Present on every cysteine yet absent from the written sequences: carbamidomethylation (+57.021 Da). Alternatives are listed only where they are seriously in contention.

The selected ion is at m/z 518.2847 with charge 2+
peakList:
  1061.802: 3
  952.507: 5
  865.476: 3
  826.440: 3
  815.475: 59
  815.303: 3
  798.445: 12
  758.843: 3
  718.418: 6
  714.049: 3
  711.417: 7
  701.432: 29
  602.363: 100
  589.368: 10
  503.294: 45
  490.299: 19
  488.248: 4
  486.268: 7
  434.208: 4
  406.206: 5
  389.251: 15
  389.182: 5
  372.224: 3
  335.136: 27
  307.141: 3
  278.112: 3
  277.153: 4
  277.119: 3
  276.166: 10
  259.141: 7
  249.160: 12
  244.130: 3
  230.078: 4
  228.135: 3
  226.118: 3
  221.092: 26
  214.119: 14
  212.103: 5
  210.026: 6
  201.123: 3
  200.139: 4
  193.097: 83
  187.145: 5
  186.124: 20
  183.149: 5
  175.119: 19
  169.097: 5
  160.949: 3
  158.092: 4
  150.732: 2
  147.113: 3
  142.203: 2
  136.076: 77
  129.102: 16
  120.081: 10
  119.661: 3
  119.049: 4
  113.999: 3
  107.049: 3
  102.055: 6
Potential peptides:
#1 GYNVVNITR (0.99)
Modifications: none
Elemental formula: C45H74N14O14
Calculated monoisotopic mass: 1034.5509 Da
Matched intensity: 75%
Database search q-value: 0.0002
Observed mass: 1034.555 Da
Matched peaks:
mz,ion
175.119,y1
276.166,y2
389.251,y3
503.294,y4
602.363,y5
701.432,y6
815.475,y7
221.092,b2
335.136,b3
434.208,b4
158.092,y1-NH3
259.141,y2-NH3
372.224,y3-NH3
486.268,y4-NH3
798.445,y7-NH3
193.097,a2
307.141,a3
406.206,a4
186.124,int NV-CO
200.139,int NI-CO
214.119,int NV
228.135,int NI
278.112,int YN
136.076,imm. Y

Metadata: Enzyme: trypsin. Run on Q Exactive, fragmented with HCD.